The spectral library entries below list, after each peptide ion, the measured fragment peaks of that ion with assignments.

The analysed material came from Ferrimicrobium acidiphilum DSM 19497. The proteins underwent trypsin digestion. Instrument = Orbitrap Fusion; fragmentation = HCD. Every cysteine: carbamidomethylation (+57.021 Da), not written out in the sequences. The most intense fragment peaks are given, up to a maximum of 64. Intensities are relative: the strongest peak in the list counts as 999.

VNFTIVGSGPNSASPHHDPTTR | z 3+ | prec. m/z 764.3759
173.406  18, 197.091  17 "b2-NH3+", 214.118  129 "b2+", 285.226  12
344.198  23, 345.157  24, 361.187  58 "b3+", 417.213  24
427.199  29, 444.225  94 "b4-H2O+", 445.219  29, 458.242  43
459.229  12, 462.236  58 "b4+", 474.268  231 "y4+", 474.343  17
476.253  24 "int NFTI", 479.095  13, 480.731  11, 529.313  18
540.284  27, 547.328  33 "a5+", 557.309  94 "b5-H2O+", 558.301  44
575.321  72 "b5+", 589.298  31 "y5+", 656.369  23, 672.405  12
674.387  33 "b6+", 708.836  99 "y13++", 726.355  28 "y6+", 737.347  187 "y14++"
753.030  13, 758.377  55 "precursor-H2O+++", 776.278  14, 780.863  178 "y15++"
800.380  31, 800.863  38 "y16-NH3++", 809.375  849 "y16++", 840.903  13
849.904  53 "y17-H2O++", 858.910  999 "y17++", 906.441  17 "y18-H2O++", 915.451  321 "y18++"
956.980  17, 957.467  14 "y19-NH3++", 960.465  88 "y8+", 965.975  356 "y19++"
991.443  19, 1000.437  14, 1030.493  18, 1039.509  189 "y20++"
1047.496  46 "y9+", 1087.473  20, 1096.537  20 "y21++", 1102.008  19
1118.537  17 "y10+", 1144.478  72, 1205.564  14 "y11+", 1243.542  63
1245.529  18, 1356.631  25, 1457.661  14, 1888.502  13
Probability: 0.99

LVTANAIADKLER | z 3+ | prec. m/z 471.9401
145.097  84 "int TA-CO", 158.092  22 "y1-NH3+", 173.092  75 "int TA", 173.129  11 "int VT-CO"
173.394  14, 175.119  55 "y1+", 185.165  634 "a2+", 186.087  47 "int AN"
201.124  15 "int VT", 213.160  181 "b2+", 254.151  11, 257.125  28 "int ANA"
269.124  10, 287.135  86 "y2-NH3+", 299.172  31 "int NAI", 304.162  26 "y2+"
314.208  13 "b3+", 330.177  26, 340.162  22, 341.148  12
358.173  181 "int TANA", 366.206  24 "y6++", 370.209  11 "int ANAI", 417.246  47 "y3+"
422.749  52 "y7++", 426.236  29, 428.243  21, 442.246  18
443.262  25, 453.246  15, 454.236  16, 457.244  12
458.267  46 "y8++", 465.938  54 "precursor-H2O+++", 498.268  12, 506.776  36 "y9-NH3++"
515.289  277 "y9++", 542.296  20 "y10-NH3++", 545.342  130 "y4+", 550.808  165 "y10++"
556.291  19, 570.325  14 "b6+", 579.320  18, 592.327  38 "y11-H2O++"
592.822  81 "y11-NH3++", 601.332  999 "y11++", 606.324  47, 641.861  72 "y12-H2O++"
643.352  13, 650.866  152 "y12++", 660.368  128 "y5+", 714.385  18 "y6-NH3+"
715.441  10, 724.337  12, 731.405  517 "y6+", 741.390  12
844.489  300 "y7+", 898.498  11 "y8-NH3+", 899.478  12, 915.525  151 "y8+"
1012.546  29 "y9-NH3+", 1027.542  19, 1029.567  160 "y9+", 1100.603  28 "y10+"
Probability: 0.99

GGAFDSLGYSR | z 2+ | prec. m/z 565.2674
106.138  62, 120.081  324 "imm. F", 120.690  63, 129.102  361
141.065  66, 143.117  96, 146.930  67, 155.622  67
173.381  169, 173.399  999, 185.165  104, 186.088  190 "b3+"
191.117  81, 263.105  103 "int FD", 263.912  84, 288.814  90
305.162  150, 339.565  73, 482.239  484 "y4+", 498.236  83
516.278  179, 556.263  138 "precursor-H2O++", 595.325  218 "y5+", 596.444  97
682.353  603 "y6+", 708.856  411, 709.360  479, 711.717  80
716.367  116, 741.367  93, 779.371  111 "y7-H2O+", 797.381  883 "y7+"
916.426  157, 944.450  247 "y8+"
Probability: 0.99

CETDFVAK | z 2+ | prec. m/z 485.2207
101.908  48, 103.707  45, 116.921  60, 120.081  72 "imm. F"
129.102  135 "y1-H2O+", 130.086  123 "y1-NH3+", 133.043  235 "a1+", 147.113  235 "y1+"
149.199  75, 173.383  218, 174.882  58, 199.052  155
199.072  88, 218.151  310 "y2+", 262.087  439 "a2+", 290.081  308 "b2+"
317.219  91 "y3+", 364.150  115 "int TDF", 464.289  148 "y4+", 467.215  90
467.706  158, 476.219  399 "precursor-H2O++", 579.316  186 "y5+", 612.636  88
636.211  95, 653.226  103 "b5+", 680.363  999 "y6+", 697.288  91
786.676  80, 809.405  206 "y7+", 966.863  101
Probability: 0.99